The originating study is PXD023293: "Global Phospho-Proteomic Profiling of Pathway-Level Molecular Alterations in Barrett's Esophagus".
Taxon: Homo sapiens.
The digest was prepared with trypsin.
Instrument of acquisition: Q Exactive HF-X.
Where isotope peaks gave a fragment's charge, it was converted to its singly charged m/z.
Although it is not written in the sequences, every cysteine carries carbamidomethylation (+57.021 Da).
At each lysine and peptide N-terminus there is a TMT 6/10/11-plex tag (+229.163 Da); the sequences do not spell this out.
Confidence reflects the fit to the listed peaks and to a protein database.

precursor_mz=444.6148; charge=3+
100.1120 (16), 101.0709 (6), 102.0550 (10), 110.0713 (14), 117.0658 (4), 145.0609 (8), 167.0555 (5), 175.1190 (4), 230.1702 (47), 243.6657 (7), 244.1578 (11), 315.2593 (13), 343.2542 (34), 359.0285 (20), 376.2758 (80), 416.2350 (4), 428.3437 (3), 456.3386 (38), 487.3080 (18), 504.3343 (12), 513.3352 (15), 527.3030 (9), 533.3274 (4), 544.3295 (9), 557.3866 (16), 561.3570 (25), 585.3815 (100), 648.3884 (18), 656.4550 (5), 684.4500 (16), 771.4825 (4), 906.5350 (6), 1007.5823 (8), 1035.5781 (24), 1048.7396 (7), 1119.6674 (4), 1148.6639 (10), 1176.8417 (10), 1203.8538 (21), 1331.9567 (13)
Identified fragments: 376.2758: y1+ +K | 504.3343: y2+ +Q | 561.3570: y3+ +G | 648.3884: y4+ +S | 343.2542: b1+ +I | 456.3386: b2+ +I | 585.3815: b3+ +E | 684.4500: b4+ +V | 771.4825: b5+ +S | 487.3080: y2-NH3+ | 244.1578: y2-NH3++ | 544.3295: y3-NH3+ | 315.2593: a1+ | 428.3437: a2+ | 557.3866: a3+ | 656.4550: a4+ | 117.0658: int SG-CO | 145.0609: int SG | 101.0709: imm Q | 102.0550: imm E | 230.1702: intact tag
Match: IIEVSGQK (prob. 99%)
Elemental formula: C54[13C]8H108N12[15N]2O17
Theoretical neutral mass: 1330.8226 Da
Share of listed intensity explained: 70%
Backbone bonds with an ion: 7 of 7
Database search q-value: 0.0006
From protein: Ras-related protein Rab-14 (RAB14, P61106)
Organism: Homo sapiens
Order not shown by the fragments: none